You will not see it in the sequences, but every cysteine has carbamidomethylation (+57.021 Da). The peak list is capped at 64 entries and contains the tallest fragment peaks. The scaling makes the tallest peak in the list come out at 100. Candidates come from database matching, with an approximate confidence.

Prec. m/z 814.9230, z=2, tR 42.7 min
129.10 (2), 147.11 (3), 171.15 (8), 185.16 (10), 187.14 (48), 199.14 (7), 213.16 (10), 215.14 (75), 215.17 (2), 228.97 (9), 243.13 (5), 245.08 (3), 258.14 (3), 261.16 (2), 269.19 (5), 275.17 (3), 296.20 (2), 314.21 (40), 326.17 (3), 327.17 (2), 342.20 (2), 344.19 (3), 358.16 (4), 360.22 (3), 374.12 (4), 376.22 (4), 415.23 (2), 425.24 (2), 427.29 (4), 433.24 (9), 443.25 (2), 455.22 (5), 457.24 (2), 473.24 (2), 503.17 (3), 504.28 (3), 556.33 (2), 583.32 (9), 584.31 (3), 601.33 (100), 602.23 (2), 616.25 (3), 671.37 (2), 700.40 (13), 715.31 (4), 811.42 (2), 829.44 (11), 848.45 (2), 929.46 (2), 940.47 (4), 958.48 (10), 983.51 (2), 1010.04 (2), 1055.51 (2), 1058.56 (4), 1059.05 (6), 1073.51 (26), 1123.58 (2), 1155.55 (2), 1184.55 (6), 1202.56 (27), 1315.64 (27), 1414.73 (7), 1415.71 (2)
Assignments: y(1)-H2O+ at 129.10 | y(1)+ at 147.11 | int. LV-CO at 185.16 | a(2)+ at 187.14 | int. LV at 213.16 | b(2)+ at 215.14 | int. LE at 243.13 | int. ED at 245.08 | y(2)-NH3+ at 258.14 | y(2)+ at 275.17 | b(3)-H2O+ at 296.20 | b(3)+ at 314.21 | int. EVP at 326.17 | int. PAGT at 327.17 | int. VLE at 342.20 | int. LED at 358.16 | int. EDE at 374.12 | y(3)+ at 376.22 | y(4)-H2O+ at 415.23 | b(4)+ at 427.29 | y(4)+ at 433.24 | int. PAGTQ at 455.22 | int. EDEE at 503.17 | y(5)+ at 504.28 | b(5)+ at 556.33 | y(6)-H2O+ at 583.32 | y(6)-NH3+ at 584.31 | y(6)+ at 601.33 | b(6)+ at 671.37 | y(7)+ at 700.40 | y(8)-H2O+ at 811.42 | y(8)+ at 829.44 | b(8)+ at 929.46 | y(9)-H2O+ at 940.47 | y(9)+ at 958.48 | y(10)-H2O+ at 1055.51 | y(10)+ at 1073.51 | y(11)-H2O+ at 1184.55 | y(11)+ at 1202.56 | y(12)+ at 1315.64
Ranking:
1) TLVLEDEEVPAGTQK (0.99)
Modified residues: none
Formula: C70H117N17O27
Theoretical neutral mass: 1627.8305 Da
Mass error: +0.6 ppm
Bond coverage: 13 of 14
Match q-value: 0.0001
Precursor neutral mass: 1627.831 Da
Order taken from the database: T1-L2

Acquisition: The sample: organism: Metallosphaera javensis; material: whole cells; treatment: none (host monoculture). Protein digestion was performed with trypsin. The instrument in this experiment was Orbitrap Exploris 480; ions were fragmented by HCD.